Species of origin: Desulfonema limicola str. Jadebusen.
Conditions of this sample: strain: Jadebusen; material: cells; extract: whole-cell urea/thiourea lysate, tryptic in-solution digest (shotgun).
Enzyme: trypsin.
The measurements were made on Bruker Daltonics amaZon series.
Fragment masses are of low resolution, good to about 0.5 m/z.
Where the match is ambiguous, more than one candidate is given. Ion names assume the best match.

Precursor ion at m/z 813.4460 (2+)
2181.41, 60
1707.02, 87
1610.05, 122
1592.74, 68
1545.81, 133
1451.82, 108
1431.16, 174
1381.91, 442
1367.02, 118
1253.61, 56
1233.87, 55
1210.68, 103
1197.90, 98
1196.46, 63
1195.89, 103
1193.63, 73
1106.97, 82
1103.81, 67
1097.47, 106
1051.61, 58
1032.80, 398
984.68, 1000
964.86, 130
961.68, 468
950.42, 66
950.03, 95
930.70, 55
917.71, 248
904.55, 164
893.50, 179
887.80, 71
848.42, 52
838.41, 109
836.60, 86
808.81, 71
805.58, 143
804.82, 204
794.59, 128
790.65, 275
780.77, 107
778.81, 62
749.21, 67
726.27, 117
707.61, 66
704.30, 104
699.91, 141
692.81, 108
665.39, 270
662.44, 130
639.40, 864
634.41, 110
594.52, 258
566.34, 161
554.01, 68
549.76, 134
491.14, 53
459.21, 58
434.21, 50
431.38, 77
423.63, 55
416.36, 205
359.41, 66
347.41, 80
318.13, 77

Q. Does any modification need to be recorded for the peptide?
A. No, none.

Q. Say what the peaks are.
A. 359.41 is y3, 416.36 is y4, 790.65 is y7, 904.55 is y8, 961.68 is y9, 1032.80 is y10, 1195.89 is y11, 318.13 is b3, 431.38 is b4, 594.52 is b5, 665.39 is b6, 836.60 is b8, 1210.68 is b11, 887.80 is y8-17, 704.30 is b7-18, 917.71 is b9-18, 1193.63 is b11-17, 566.34 is a5, 1451.82 is a14, 804.82 is precursor-18^2+

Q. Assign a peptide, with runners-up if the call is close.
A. {"PYGLYAGNVFQGIVK": "99%"}

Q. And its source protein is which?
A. DUF4198 (dnl_49110, A0A975BBC6), residues 155 to 169.

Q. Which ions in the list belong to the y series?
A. y3, y4, y7, y8, y9, y10 and y11.

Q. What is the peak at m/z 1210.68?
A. Peak m/z 1210.68 -> b11: the first 11 residues (PYGLYAGNVFQ), charge 1+.